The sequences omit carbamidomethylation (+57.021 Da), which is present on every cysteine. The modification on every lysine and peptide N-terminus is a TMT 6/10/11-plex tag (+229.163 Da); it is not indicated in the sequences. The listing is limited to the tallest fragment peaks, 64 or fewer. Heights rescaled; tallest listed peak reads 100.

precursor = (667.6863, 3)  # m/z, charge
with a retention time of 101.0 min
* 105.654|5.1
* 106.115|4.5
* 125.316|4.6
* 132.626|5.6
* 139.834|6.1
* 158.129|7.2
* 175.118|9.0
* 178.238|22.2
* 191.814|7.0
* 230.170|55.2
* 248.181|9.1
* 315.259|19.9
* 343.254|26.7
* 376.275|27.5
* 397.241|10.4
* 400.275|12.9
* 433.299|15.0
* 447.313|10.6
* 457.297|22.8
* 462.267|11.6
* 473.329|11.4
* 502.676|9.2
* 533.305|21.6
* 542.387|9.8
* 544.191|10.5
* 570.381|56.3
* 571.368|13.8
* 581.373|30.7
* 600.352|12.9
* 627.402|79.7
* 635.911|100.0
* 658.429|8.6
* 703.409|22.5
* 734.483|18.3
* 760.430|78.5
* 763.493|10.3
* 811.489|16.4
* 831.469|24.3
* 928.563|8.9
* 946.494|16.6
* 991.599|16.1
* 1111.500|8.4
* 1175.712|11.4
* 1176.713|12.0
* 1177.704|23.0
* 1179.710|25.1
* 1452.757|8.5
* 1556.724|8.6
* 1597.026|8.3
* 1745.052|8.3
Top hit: VAGLGPSEDDAGGLASTVR, almost certain
Elemental formula: C81[13C]4H142N23[15N]O31; Calculated mass: 2000.0377 Da; Mass error: -0.3 ppm; Explained intensity: 46%; Backbone bonds with an ion: 12 of 18; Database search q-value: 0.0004; Protein: Cytoskeleton associated protein 4 (CKAP4, A0ABI7ZVG0); Measured neutral mass: 2000.037 Da
Annotation:
* 627.402 = b5
* 760.430 = y8
* 570.381 = b4
* 230.170 = intact tag
* 831.469 = y9
* 457.297 = b3
* 703.409 = y7
* 533.305 = y5
* 946.494 = y10
* 811.489 = b7
* 400.275 = b2
* 462.267 = y4
* 544.191 = int. PSEDD
* 542.387 = a4
* 175.118 = y1

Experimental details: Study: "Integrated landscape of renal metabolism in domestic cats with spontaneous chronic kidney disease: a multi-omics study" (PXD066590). Taxonomy: Felis catus. Sample details: material: kidney cortex. The protease here was trypsin. Mass spectrometer: Orbitrap Fusion Lumos.